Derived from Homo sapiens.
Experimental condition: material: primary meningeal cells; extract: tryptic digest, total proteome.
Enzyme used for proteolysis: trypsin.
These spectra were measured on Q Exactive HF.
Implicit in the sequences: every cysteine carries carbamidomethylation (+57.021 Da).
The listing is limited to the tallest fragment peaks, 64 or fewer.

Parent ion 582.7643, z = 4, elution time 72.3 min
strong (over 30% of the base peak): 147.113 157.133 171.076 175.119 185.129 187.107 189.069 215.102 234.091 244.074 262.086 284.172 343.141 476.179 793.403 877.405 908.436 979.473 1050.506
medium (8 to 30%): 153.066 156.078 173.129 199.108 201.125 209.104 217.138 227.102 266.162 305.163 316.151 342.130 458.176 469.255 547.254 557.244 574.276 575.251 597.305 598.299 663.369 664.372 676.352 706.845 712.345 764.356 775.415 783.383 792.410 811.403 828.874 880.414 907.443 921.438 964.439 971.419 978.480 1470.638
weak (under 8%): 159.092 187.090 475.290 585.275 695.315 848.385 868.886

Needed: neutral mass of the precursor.
2327.028 Da, from (m/z − 1.00728) × 4.

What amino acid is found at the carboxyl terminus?
That is lysine (K).

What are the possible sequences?
CTVDVPEDLREACANENAHK [0.99]

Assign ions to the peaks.
147.113 = y_1+, 234.091 = a_2+, 244.074 = b_2-H2O+, 262.086 = b_2+, 266.162 = y_2-H2O+, 284.172 = y_2+, 316.151 = int. TVD, 342.130 = int. PED, 343.141 = b_3-H2O+, 458.176 = b_4-H2O+, 469.255 = y_4+, 476.179 = b_4+, 547.254 = a_5+, 557.244 = b_5-H2O+, 575.251 = b_5+, 585.275 = y_15+++, 598.299 = y_5+, 695.315 = y_6-NH3+, 706.845 = y_12++, 712.345 = y_6+, 764.356 = y_13++, 783.383 = y_7+, 828.874 = y_14++, 868.886 = y_15-NH3++, 877.405 = y_15++

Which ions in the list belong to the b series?
b2, b4 and b5.

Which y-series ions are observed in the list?
y1, y2, y4, y5, y6, y7, y12, y13, y14 and y15.